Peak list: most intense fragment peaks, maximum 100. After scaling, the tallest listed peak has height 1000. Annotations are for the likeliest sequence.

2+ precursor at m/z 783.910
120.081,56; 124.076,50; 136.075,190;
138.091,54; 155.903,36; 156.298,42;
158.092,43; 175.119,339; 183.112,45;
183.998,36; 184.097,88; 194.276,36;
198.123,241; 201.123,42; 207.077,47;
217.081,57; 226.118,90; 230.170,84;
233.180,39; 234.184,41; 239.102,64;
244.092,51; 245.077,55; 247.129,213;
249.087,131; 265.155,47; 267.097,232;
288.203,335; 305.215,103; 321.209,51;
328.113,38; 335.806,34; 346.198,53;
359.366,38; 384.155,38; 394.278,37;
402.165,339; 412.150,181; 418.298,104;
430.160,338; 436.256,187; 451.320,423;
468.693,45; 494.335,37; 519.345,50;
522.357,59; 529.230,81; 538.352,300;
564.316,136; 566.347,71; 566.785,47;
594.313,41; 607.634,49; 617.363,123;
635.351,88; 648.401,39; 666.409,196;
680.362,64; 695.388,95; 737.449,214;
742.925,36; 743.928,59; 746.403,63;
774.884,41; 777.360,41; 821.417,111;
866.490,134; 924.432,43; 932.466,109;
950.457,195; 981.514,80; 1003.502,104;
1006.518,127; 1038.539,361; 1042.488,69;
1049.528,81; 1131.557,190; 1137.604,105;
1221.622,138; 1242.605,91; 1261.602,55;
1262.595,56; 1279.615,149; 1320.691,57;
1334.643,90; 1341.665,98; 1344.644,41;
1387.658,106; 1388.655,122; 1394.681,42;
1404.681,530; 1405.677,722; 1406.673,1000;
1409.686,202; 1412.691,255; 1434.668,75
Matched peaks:
175.119: y1 +R
288.203: y2 +L
617.363: y5 +VTE
746.403: y6 +E
932.466: y8 +GE
1003.502: y9 +A
1131.557: y10 +Q
436.256: b1 +(tmtpro)-M
564.316: b2 +Q
635.351: b3 +A
821.417: b5 +GE
950.457: b6 +E
1049.528: b7 +V
1279.615: b9 +TE
158.092: y1-NH3
1261.602: b9-H2O
1262.595: b9-NH3
305.215: whole tag
Peptide candidates:
- (tmtpro)-MQAGEEVTELR, 99%
Modified residues: a TMTpro tag on the N-terminus | Monoisotopic mass: 1565.8044 Da | Intensity explained: 20% | Bonds covered: 8 of 10 | From protein: RNA-binding protein 26 (Rbm26, Q6NZN0) | Protein's organism: Mus musculus | Order not fixed by the main ion series: G4-E5, T8-E9

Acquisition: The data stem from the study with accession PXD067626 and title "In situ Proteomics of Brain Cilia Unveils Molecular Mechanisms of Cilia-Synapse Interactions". Sample origin: Mus musculus. Experimental condition: extract: streptavidin-enriched biotinylated proteins; fraction: fraction 1. Protein cleavage by trypsin. MS2 fragmentation method: HCD.